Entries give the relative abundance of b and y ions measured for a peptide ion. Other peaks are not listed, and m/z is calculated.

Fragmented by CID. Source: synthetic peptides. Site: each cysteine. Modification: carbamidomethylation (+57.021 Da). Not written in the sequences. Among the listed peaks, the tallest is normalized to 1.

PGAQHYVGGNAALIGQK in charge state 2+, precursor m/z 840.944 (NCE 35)
275.171(0.03) y2
332.193(0.26) y3
354.177(0.12) b4
445.277(0.21) y4
464.764(0.01) y10++
491.236(0.27) b5
526.749(0.07) b11++
558.361(0.16) y5
562.268(0.29) b12++
595.830(0.02) y12++
618.810(0.22) b13++
629.398(0.15) y6
654.299(0.61) b6
664.359(0.12) y13++
675.352(0.11) b14++
700.435(0.07) y7
703.862(0.08) b15++
728.389(0.03) y14++
753.368(0.59) b7
763.907(0.14) y15++
767.892(0.23) b16++
792.418(0.16) y16++
810.389(0.29) b8
814.478(0.16) y8
867.411(0.04) b9
871.500(0.14) y9
928.521(1.00) y10
981.454(0.09) b10
1027.589(0.74) y11
1052.491(0.15) b11
1123.528(0.19) b12
1190.653(0.55) y12
1236.612(0.33) b13
1327.712(0.24) y13
1349.696(0.45) b14
1406.718(0.13) b15
1534.776(0.04) b16

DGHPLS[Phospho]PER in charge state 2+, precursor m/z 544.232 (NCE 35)
173.056(0.02) b2
175.119(0.16) y1
204.087(0.03) b4++
260.629(0.04) b5++
304.162(0.04) y2
310.115(0.81) b3
341.152(0.05) y5++
344.129(0.03) b6++
389.678(0.22) y6++
392.655(0.04) b7++
401.214(0.63) y3
407.167(0.04) b4
457.176(0.08) b8++
458.208(0.55) y7++
486.719(1.00) y8++
520.251(0.55) b5
568.213(0.15) y4
681.297(0.33) y5
687.250(0.04) b6
778.349(0.89) y6
784.303(0.04) b7
913.345(0.11) b8
915.408(0.06) y7

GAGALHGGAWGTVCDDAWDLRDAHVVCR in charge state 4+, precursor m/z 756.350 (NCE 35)
335.150(0.02) y2
370.208(0.01) b5
371.195(0.07) y6++
375.870(0.02) y9+++
434.218(0.03) y3
439.717(0.02) b10++
468.228(0.02) b11++
476.238(0.01) y11+++
499.918(0.03) y12+++
506.759(0.02) y8++
507.267(0.06) b6
518.752(0.02) b12++
533.286(0.06) y4
538.260(0.02) y13+++
563.301(0.15) y9++
564.289(0.05) b7
568.286(0.03) b13++
576.602(0.02) y14+++
621.310(0.07) b8
629.946(0.18) y15+++
648.301(0.02) b14++
662.969(0.17) y16+++
670.345(0.03) y5
692.347(0.11) b9
696.651(0.06) y17+++
705.815(0.03) b15++
713.854(0.08) y11++
715.658(0.08) y18+++
722.997(0.04) b21+++
741.382(0.08) y6
749.373(0.09) y12++
763.328(0.02) b16++
777.685(0.04) y19+++
785.019(0.01) b23+++
798.847(0.01) b17++
801.364(0.01) y20+++
806.886(0.10) y13++
820.371(0.03) y21+++
830.705(0.04) b24+++
839.378(0.08) y22+++
856.409(0.03) y7
863.728(0.04) b25+++
864.400(0.38) y14++
878.427(0.11) b10
885.064(0.20) y23+++
891.886(0.02) b18++
922.759(0.05) y24+++
935.448(0.15) b11
944.415(1.00) y15++
946.438(0.04) y25+++
949.400(0.04) b19++
950.094(0.03) b27+++
965.445(0.06) y26+++
993.949(0.24) y16++
1005.942(0.02) b20++
1012.510(0.03) y8
1036.496(0.09) b12
1044.473(0.07) y17++
1072.984(0.13) y18++
1125.595(0.01) y9
1135.564(0.06) b13
1141.506(0.10) b22++
1177.024(0.05) b23++
1258.563(0.01) y22++

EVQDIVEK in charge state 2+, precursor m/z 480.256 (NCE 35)
147.113(0.09) y1
229.118(0.06) b2
276.155(0.36) y2
357.177(0.13) b3
366.200(0.49) y6++
375.224(1.00) y3
472.204(0.22) b4
488.308(0.19) y4
585.288(0.06) b5
603.335(0.70) y5
684.356(0.02) b6
731.393(0.26) y6
813.399(0.03) b7

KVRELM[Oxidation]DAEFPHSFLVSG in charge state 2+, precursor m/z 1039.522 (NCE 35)
495.756(0.01) y9++
609.324(0.01) y6
626.398(0.03) b5
653.309(0.04) y12++
726.827(0.03) y13++
735.364(0.07) b12++
746.383(0.09) y7
773.434(0.04) b6
778.880(0.09) b13++
783.369(0.03) y14++
843.436(0.48) y8
847.890(0.06) y15++
852.414(0.20) b14++
888.461(0.30) b7
908.956(0.61) b15++
925.941(0.07) y16++
958.490(1.00) b16++
959.498(0.12) b8
975.475(0.32) y17++
990.504(0.17) y9
1002.006(0.48) b17++
1088.541(0.19) b9
1119.547(0.03) y10
1190.584(0.26) y11
1235.609(0.48) b10
1305.611(0.03) y12
1332.662(0.03) b11
1452.646(0.01) y13
1469.721(0.09) b12
1556.753(0.01) b13
1565.730(0.01) y14

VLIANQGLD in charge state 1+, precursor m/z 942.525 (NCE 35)
326.244(0.02) b3
397.281(0.04) b4
432.209(0.14) y4
511.324(0.18) b5
546.252(0.29) y5
617.289(0.49) y6
639.382(0.43) b6
696.404(0.33) b7
730.373(0.49) y7
809.488(1.00) b8
843.457(0.04) y8

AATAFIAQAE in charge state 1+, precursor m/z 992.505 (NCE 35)
462.235(0.04) b5
531.277(0.07) y5
575.319(0.17) b6
646.356(0.21) b7
678.346(0.02) y6
749.383(0.04) y7
774.414(0.40) b8
845.452(1.00) b9
850.430(0.05) y8

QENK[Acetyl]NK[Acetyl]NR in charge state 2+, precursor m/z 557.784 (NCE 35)
175.119(0.15) y1
258.108(0.25) b2
271.632(0.02) b4++
287.159(0.01) y4++
289.162(0.55) y2
372.151(0.32) b3
429.233(0.53) y6++
459.267(0.46) y3
470.728(0.03) b7++
493.754(0.17) y7++
542.257(0.27) b4
573.310(1.00) y4
656.300(0.08) b5
743.416(0.18) y5
826.405(0.04) b6
857.459(0.33) y6
986.501(0.04) y7

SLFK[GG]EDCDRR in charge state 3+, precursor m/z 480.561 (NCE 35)
166.114(0.02) y2++
201.123(0.04) b2
303.642(0.03) y4++
331.220(0.01) y2
361.156(0.01) y5++
425.677(0.04) y6++
446.247(0.05) y3
546.746(0.11) y7++
620.280(1.00) y8++
676.822(0.01) y9++

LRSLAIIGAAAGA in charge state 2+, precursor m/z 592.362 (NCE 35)
218.114(0.07) y3
270.192(0.02) b2
289.151(0.09) y4
357.224(0.03) b3
360.188(0.02) y5
384.261(0.02) b7++
412.771(0.02) b8++
417.209(0.16) y6
448.290(0.09) b9++
470.309(0.16) b4
483.808(0.46) b10++
519.327(0.47) b11++
530.293(0.29) y7
535.819(0.14) y12++
541.346(0.12) b5
547.838(1.00) b12++
643.377(0.05) y8
654.430(0.31) b6
714.414(0.04) y9
767.514(0.43) b7
824.535(0.05) b8
827.499(0.02) y10
895.572(0.28) b9
914.531(0.02) y11
966.609(0.34) b10
1037.647(0.07) b11
1094.668(0.01) b12

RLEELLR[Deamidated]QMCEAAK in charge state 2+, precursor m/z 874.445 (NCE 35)
270.192(0.03) b2
289.187(0.14) y3
399.235(0.18) b3
418.230(0.13) y4
520.298(0.03) b8++
528.278(0.34) b4
554.268(0.01) y9++
578.260(0.24) y5
585.819(0.02) b9++
610.810(0.03) y10++
641.362(0.28) b5
709.301(0.32) y6
730.355(0.07) b11++
754.446(0.76) b6
765.874(0.08) b12++
796.395(0.03) y13++
801.392(0.07) b13++
837.359(1.00) y7
911.531(0.31) b7
994.444(0.07) y8
1039.589(0.21) b8
1107.529(0.04) y9
1170.630(0.29) b9
1220.613(0.17) y10
1330.661(0.05) b10
1349.655(0.05) y11
1459.703(0.23) b11
1478.698(0.01) y12
1530.740(0.12) b12
1591.782(0.01) y13
1601.777(0.25) b13